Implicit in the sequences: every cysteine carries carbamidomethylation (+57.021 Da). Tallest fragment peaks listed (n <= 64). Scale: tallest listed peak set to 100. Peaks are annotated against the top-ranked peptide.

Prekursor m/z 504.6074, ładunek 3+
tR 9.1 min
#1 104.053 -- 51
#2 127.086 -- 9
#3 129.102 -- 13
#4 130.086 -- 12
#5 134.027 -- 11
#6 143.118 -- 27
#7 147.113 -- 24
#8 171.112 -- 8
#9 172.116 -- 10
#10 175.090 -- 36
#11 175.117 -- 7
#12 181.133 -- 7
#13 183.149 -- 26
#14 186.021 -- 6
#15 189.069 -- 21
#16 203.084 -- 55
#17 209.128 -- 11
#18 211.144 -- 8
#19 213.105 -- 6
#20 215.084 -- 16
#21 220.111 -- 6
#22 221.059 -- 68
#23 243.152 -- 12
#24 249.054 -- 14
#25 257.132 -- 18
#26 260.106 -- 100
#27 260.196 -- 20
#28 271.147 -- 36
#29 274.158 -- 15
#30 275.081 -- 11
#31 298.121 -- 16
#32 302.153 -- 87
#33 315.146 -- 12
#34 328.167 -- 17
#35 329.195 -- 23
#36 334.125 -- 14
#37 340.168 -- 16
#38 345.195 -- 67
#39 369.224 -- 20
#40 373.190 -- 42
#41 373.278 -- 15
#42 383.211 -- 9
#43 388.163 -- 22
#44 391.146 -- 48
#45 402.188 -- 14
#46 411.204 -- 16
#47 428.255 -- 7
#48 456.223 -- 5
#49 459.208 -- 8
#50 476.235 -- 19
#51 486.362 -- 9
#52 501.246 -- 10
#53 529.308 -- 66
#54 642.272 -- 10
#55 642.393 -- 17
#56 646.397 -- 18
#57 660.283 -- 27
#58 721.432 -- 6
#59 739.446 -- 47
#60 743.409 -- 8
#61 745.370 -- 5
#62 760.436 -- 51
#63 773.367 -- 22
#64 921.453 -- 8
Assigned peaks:
- y1, 175.117
- y3, 329.195
- y5, 529.308
- y6, 642.393
- y7, 739.446
- b6, 660.283
- b7, 773.367
- y7-H2O, 721.432
- b6-H2O, 642.272
- a7, 745.370
Rank 1: KEEDSAIPITVPGR 99%
Mods: none | Monoisotopic mass: 1510.7991 Da | Mass error: +0.8 ppm | Explained intensity: 16% | Residues the ladder does not order: K1-A6, T10-V11, P12-G13

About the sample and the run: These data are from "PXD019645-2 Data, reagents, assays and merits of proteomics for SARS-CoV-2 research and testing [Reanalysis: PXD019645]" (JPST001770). Protease for the digest: trypsin. Measured on Orbitrap Fusion Lumos.